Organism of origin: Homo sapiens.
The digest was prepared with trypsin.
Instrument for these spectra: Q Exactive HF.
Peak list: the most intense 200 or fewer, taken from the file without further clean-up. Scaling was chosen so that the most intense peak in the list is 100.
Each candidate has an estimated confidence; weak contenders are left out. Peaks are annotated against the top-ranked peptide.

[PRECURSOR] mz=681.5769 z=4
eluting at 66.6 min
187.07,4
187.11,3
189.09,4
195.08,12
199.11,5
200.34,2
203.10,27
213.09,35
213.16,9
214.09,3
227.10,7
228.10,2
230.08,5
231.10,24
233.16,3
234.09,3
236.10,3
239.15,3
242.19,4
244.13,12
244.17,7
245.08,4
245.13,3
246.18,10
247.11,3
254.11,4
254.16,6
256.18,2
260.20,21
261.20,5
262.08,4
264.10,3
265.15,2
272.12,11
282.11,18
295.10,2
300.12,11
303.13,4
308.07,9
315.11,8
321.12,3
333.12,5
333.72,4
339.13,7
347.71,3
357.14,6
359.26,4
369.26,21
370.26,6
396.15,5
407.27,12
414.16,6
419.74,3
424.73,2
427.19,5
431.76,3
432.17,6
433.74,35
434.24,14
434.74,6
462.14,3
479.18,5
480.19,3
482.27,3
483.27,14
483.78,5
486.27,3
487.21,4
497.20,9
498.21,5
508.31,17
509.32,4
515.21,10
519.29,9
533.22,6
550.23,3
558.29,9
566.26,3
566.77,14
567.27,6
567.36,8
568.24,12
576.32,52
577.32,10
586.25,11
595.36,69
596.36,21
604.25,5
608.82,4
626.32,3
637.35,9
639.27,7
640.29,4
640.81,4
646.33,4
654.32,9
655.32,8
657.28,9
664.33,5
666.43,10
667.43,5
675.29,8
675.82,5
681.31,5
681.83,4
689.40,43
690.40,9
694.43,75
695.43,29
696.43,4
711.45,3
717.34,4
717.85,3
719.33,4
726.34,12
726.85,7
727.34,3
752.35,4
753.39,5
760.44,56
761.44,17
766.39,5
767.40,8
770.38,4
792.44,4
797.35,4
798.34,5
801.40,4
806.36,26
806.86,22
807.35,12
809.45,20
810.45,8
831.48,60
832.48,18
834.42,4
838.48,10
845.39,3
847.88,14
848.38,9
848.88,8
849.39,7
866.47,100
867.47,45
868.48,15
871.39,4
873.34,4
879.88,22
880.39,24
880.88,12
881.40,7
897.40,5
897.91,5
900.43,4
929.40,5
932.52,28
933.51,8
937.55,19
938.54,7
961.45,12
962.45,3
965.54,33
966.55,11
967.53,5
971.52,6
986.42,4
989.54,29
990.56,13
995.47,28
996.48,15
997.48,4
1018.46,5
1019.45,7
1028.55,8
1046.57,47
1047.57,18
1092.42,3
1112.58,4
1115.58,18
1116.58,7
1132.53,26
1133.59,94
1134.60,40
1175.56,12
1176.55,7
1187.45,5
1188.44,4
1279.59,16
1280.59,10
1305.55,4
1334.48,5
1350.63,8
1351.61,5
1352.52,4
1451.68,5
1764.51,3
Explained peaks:
213.16 → b(2)
242.19 → y(2)-H2O
260.20 → y(2)
261.20 → y(2) iso1
315.11 → internal C(+57.02)TA-H2O
333.12 → internal C(+57.02)TA
347.71 → b(6)^2+
369.26 → b(3)
370.26 → b(3) iso1
407.27 → y(3)
424.73 → b(7)-H2O^2+
433.74 → b(7)^2+
434.24 → b(7)^2+ iso1
434.74 → b(7)^2+ iso2
480.19 → internal C(+57.02)TAF
482.27 → internal VRPE
483.27 → b(8)^2+
483.78 → b(8)^2+ iso1
508.31 → y(4)
509.32 → y(4) iso1
566.77 → y(9)^2+
567.27 → y(9)^2+ iso1
567.36 → a(5)
595.36 → b(5)
596.36 → b(5) iso1
637.35 → y(5)
666.43 → a(6)
667.43 → a(6) iso1
675.82 → y(11)^2+
694.43 → b(6)
695.43 → b(6) iso1
696.43 → b(6) iso2
717.34 → y(12)-H2O^2+
726.34 → y(12)^2+
726.85 → y(12)^2+ iso1
766.39 → y(6)
797.35 → y(13)-H2O^2+
806.36 → y(13)^2+
806.86 → y(13)^2+ iso1
807.35 → y(13)^2+ iso2
838.48 → a(7)
847.88 → y(14)-CH4SO^2+
848.38 → y(14)-CH4SO^2+ iso1
848.88 → y(14)-CH4SO^2+ iso2
849.39 → y(14)-CH4SO^2+ iso3
866.47 → b(7)
867.47 → b(7) iso1
868.48 → b(7) iso2
879.88 → y(14)^2+
929.40 → y(15)^2+
937.55 → a(8)
965.54 → b(8)
966.55 → b(8) iso1
995.47 → y(8)
996.48 → y(8) iso1
997.48 → y(8) iso2
1112.58 → b(9)
1132.53 → y(9)
1279.59 → y(10)
1280.59 → y(10) iso1
1350.63 → y(11)
1451.68 → y(12)
Peptide: LVRPEVD(+57.02)VM(+15.99)C(+57.02)TAFHDNEETFLK
Conf.: high, 90%
Precursor error: +2.0 ppm | Explained intensity: 42% | Backbone bonds with an ion: 17 of 21 | Protein match: Albumin (ALB, P02768)